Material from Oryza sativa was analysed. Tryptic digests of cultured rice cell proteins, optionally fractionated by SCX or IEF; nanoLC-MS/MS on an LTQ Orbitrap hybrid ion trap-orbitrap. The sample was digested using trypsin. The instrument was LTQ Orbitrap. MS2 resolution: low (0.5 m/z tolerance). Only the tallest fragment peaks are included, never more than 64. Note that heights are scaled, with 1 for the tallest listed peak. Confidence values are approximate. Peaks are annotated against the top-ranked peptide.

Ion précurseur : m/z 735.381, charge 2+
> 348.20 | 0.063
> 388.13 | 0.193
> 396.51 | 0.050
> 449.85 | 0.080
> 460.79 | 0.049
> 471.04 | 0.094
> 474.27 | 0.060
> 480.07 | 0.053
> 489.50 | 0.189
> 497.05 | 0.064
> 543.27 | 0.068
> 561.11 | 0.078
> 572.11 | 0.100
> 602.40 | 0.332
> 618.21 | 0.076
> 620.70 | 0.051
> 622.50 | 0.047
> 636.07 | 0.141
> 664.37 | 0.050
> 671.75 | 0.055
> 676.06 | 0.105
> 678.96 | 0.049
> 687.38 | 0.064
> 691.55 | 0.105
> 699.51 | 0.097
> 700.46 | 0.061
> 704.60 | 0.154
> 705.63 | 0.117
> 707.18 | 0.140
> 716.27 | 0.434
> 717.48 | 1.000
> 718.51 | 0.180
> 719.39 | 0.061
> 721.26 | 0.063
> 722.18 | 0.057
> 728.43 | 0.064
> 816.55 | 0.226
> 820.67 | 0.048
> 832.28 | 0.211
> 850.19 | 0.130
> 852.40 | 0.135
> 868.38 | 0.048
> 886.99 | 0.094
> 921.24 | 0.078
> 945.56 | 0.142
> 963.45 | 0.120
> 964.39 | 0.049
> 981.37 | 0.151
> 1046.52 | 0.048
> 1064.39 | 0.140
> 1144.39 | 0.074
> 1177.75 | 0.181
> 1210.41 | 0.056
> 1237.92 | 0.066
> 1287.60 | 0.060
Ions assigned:
| m/z | ion |
|---|---|
| 388.13 | y3 +QLK |
| 489.50 | y4 +T |
| 602.40 | y5 +L |
| 816.55 | y7 +TI |
| 945.56 | y8 +E |
| 1177.75 | y10 +TM |
| 868.38 | b7 |
| 981.37 | b8 +L |
| 1210.41 | b10 +TQ |
| 636.07 | b5-H2O |
| 963.45 | b8-H2O |
| 1064.39 | b9-H2O |
| 964.39 | b8-H2O isotope |
Shortlist:
- EYTMETILTQLK | near certain, 99%
Elemental formula: C65H108N14O22S; Explained intensity: 29%; Backbone bonds with an ion: 7 of 11; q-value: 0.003; Protein's organism: Oryza sativa; Order not fixed by the main ion series: E1-Y2, T3-M4, T6-I7, L11-K12